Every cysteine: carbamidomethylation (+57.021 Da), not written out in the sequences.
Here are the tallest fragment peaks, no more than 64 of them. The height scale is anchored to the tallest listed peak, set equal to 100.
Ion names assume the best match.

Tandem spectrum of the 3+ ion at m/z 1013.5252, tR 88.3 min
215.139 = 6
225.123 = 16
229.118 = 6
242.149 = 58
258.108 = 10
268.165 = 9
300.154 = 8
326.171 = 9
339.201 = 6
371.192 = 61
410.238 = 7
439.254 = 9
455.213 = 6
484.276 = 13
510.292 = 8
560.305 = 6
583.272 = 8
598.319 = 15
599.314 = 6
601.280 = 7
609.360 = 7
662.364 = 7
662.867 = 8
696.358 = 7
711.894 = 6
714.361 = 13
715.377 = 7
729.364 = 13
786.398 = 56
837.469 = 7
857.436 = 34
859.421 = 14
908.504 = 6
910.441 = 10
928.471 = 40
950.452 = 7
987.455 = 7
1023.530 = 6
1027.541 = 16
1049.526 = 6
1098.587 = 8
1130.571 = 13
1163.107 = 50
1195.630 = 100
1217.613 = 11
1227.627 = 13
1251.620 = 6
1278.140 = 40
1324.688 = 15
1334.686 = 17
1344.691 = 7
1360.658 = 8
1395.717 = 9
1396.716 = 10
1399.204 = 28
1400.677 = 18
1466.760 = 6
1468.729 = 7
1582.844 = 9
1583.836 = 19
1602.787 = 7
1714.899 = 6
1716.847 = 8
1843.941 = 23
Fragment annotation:
215.14 internal IT
225.12 b2-17
229.12 internal VE
242.15 b2
258.11 internal QE
268.17 internal PAV
300.15 internal VEA
339.20 internal PAVA
371.19 b3
410.24 internal PAVAA
439.25 internal EPIV
484.28 b4
560.31 y5
598.32 y12^2
696.36 b6-18
714.36 b6
786.40 y7
857.44 y8
928.47 y9
1027.54 y10
1049.53 y21-17^2
1098.59 y11
1163.11 y23^2
1195.63 y12
1227.63 y24^2
1278.14 y25^2
1324.69 y13
1334.69 y26^2
1344.69 b12
1395.72 y14
1396.72 y14 isotope
1399.20 y27^2
1466.76 y15
1714.90 b16
1843.94 b17
Peptide call: LQEITEPIVEAVVEAAEPAVAAPEENAVK, carrying a sodium ion in place of a proton (+21.982 Da) at an undetermined site [very likely]
Protein match: Lipocalin/cytosolic fatty-acid binding domain-containing protein (A0A7M6UFL2); Residues: 265-293; Measured neutral mass: 3037.554 Da

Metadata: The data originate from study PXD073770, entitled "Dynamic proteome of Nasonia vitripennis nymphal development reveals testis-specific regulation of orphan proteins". The sample derives from Nasonia vitripennis. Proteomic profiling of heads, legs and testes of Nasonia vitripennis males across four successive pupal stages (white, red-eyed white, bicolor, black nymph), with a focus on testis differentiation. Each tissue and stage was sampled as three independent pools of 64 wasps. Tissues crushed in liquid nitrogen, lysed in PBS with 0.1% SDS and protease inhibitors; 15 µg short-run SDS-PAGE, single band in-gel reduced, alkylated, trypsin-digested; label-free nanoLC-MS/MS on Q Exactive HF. Digestion protease: trypsin. For these measurements the instrument was Q Exactive HF.